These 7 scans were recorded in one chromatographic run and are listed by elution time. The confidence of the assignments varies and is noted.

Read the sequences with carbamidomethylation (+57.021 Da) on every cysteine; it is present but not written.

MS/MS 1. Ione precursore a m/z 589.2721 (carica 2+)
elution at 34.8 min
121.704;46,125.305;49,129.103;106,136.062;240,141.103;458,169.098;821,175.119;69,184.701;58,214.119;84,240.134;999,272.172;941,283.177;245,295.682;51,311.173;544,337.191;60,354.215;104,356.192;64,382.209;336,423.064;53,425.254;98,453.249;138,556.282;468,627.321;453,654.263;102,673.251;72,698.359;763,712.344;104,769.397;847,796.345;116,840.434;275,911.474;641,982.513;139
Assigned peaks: 175.12 is y(1), 272.17 is y(2), 654.26 is y(6), 796.35 is y(8), 169.10 is b(2), 240.13 is b(3), 311.17 is b(4), 382.21 is b(5), 453.25 is b(6), 556.28 is y(6)-H3PO4, 627.32 is y(7)-H3PO4, 698.36 is y(8)-H3PO4, 769.40 is y(9)-H3PO4, 840.43 is y(10)-H3PO4, 911.47 is y(11)-H3PO4, 982.51 is y(12)-H3PO4, 141.10 is a(2), 283.18 is a(4), 354.22 is a(5), 425.25 is a(6), 214.12 is internal AAA
Proposed peptide: PAAAAAAGSAS(+79.97)PR
Confidence in the match: 0.90
Other contenders: PAAAAAAGS(+79.97)ASPR (prob. 0.10)

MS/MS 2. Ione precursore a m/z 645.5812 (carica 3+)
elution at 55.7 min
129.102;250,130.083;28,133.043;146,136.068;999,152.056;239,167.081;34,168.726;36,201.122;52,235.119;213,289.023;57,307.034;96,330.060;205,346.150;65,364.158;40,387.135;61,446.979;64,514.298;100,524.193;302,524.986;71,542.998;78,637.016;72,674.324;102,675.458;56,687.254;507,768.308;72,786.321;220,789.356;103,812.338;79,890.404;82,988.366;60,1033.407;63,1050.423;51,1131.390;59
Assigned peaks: 988.37 is y(8), 235.12 is b(2), 364.16 is b(3), 524.19 is b(4), 687.25 is b(5), 786.32 is b(6), 129.10 is y(1)-H2O, 514.30 is y(5)-H3PO4, 674.32 is y(6)-H3PO4, 789.36 is y(7)-H3PO4, 890.40 is y(8)-H3PO4, 1050.42 is y(9)-H3PO4, 1131.39 is y(9)-NH3, 346.15 is b(3)-H2O, 768.31 is b(6)-H2O, 387.14 is internal PEC, 133.04 is immonium C(cam)
Proposed peptide: HPECYVCTDCGT(+79.97)NLK at M+1
Confidence in the match: 0.95

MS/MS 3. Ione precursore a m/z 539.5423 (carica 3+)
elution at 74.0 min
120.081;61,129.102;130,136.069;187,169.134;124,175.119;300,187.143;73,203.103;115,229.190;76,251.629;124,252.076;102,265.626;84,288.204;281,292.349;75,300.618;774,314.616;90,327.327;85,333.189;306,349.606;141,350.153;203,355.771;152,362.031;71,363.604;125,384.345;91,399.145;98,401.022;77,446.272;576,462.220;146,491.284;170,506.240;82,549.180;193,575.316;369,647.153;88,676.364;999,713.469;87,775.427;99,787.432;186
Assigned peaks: 175.12 is y(1), 333.19 is y(3), 446.27 is y(4), 575.32 is y(5), 676.36 is y(6), 775.43 is y(7), 647.15 is b(5)-H3PO4
Proposed peptide: S(+79.97)RSS(+79.97)S(+79.97)PVTELASR
Confidence in the match: 0.35
Other contenders: S(+79.97)RS(+79.97)SS(+79.97)PVTELASR (prob. 0.30); SRS(+79.97)S(+79.97)S(+79.97)PVTELASR (prob. 0.25); S(+79.97)RS(+79.97)S(+79.97)SPVTELASR (prob. 0.10)

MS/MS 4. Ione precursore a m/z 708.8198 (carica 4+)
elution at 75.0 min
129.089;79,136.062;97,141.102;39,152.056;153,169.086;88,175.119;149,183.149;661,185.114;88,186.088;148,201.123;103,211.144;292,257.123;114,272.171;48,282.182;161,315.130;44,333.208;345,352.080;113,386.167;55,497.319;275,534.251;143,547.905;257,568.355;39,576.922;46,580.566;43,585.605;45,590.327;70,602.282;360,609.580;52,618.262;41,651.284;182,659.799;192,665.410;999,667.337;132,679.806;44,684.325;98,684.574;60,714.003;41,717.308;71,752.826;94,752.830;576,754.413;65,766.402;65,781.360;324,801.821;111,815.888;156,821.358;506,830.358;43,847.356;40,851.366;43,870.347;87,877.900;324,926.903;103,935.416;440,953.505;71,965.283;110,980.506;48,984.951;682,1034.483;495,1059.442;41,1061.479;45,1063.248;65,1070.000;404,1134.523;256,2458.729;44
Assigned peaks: 175.12 is y(1), 534.25 is y(4), 801.82 is y(13) 2+, 870.35 is y(14) 2+, 580.57 is y(14) 3+, 618.26 is y(15) 3+, 211.14 is b(2), 282.18 is b(3), 667.34 is b(7), 980.51 is b(10), 602.28 is y(10)-H3PO4 2+, 659.80 is y(11)-H3PO4 2+, 717.31 is y(12)-H3PO4 2+, 752.83 is y(13)-H3PO4 2+, 821.36 is y(14)-H3PO4 2+, 877.90 is y(15)-H3PO4 2+, 935.42 is y(16)-H3PO4 2+, 984.95 is y(17)-H3PO4 2+, 1034.48 is y(18)-H3PO4 2+, 1070.00 is y(19)-H3PO4 2+, 1134.52 is y(20)-H3PO4 2+, 183.15 is a(2), 684.33 is prec-H3PO4 4+, 186.09 is internal GQ, 257.12 is internal AGQ, 315.13 is internal GQE, 386.17 is internal AGQE, 684.57 is prec-H3PO4 4+ iso1
Proposed peptide: PLAGQEAVVDLHADDSRIS(+79.97)EDETER
Confidence in the match: 0.95

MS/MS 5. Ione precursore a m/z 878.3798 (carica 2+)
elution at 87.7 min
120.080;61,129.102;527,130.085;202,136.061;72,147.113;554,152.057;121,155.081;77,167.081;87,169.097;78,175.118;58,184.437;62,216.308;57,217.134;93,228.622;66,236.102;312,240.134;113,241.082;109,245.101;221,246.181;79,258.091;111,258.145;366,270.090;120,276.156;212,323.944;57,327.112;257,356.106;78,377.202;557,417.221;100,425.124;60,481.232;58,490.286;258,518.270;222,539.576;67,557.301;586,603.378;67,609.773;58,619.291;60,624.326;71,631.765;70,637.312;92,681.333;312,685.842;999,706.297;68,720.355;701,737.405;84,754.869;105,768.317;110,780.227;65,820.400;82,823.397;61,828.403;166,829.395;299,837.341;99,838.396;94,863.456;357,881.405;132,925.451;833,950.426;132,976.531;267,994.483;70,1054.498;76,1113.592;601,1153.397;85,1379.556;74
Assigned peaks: 147.11 is y(1), 276.16 is y(2), 377.20 is y(3), 490.29 is y(4), 603.38 is y(5), 863.46 is y(7), 976.53 is y(8), 1113.59 is y(9), 557.30 is y(9) 2+, 637.31 is y(10) 2+, 685.84 is y(11) 2+, 780.23 is b(6), 1153.40 is b(9), 1379.56 is b(11), 129.10 is y(1)-H2O, 130.09 is y(1)-NH3, 258.15 is y(2)-H2O, 720.36 is y(12)-H3PO4 2+, 829.40 is prec-H3PO4 2+, 258.09 is internal PC, 768.32 is internal PCHIEM
Proposed peptide: MSS(+79.97)PCHIEMILTEK
Confidence in the match: 0.95

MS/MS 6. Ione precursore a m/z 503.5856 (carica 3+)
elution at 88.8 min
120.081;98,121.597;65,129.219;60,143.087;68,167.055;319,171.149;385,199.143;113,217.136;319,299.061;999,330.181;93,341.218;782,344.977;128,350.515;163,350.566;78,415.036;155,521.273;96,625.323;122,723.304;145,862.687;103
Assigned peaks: 341.22 is y(3), 723.30 is y(6), 199.14 is b(2), 330.18 is b(3), 625.32 is y(6)-H3PO4, 171.15 is a(2)
Proposed peptide: VVMLETLSQS(+79.97)PPK
Confidence in the match: 0.60
Other contenders: VVMLETLS(+79.97)QSPPK (prob. 0.20)

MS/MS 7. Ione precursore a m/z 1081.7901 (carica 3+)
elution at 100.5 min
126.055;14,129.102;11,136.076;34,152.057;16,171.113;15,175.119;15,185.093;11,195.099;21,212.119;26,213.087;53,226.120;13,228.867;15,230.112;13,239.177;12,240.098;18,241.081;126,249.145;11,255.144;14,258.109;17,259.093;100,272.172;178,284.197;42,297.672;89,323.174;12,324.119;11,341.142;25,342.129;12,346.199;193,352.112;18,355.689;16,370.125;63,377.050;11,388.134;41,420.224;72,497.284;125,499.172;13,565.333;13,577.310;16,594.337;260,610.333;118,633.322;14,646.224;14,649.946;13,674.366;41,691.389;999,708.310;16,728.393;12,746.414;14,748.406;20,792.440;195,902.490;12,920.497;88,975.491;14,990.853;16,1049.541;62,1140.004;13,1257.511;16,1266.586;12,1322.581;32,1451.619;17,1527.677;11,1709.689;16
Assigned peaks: 175.12 is y(1), 272.17 is y(2), 497.28 is y(4), 249.15 is y(4) 2+, 594.34 is y(5), 297.67 is y(5) 2+, 691.39 is y(6), 346.20 is y(6) 2+, 792.44 is y(7), 920.50 is y(8), 1049.54 is y(9), 171.11 is b(2), 284.20 is b(3), 746.41 is b(7), 1257.51 is b(12), 255.14 is y(2)-NH3, 577.31 is y(5)-NH3, 674.37 is y(6)-NH3, 902.49 is y(8)-H2O, 565.33 is b(6)-H2O, 728.39 is b(7)-H2O, 1322.58 is b(13)-H3PO4, 226.12 is internal PQ, 230.11 is internal QT, 240.10 is internal EQ-H2O, 241.08 is internal EE-H2O, 258.11 is internal EQ, 259.09 is internal EE, 323.17 is internal PPQ, 370.13 is internal EEE-H2O, 388.13 is internal EEE, 420.22 is internal PPPQ, 136.08 is immonium Y
Proposed peptide: IGLLGEYGGDS(+79.97)DYEEEEEEEQTPPPQPR
Confidence in the match: 0.98

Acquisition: Source organism: Homo sapiens. The peptides result from digestion with trypsin. Instrument used: Q Exactive.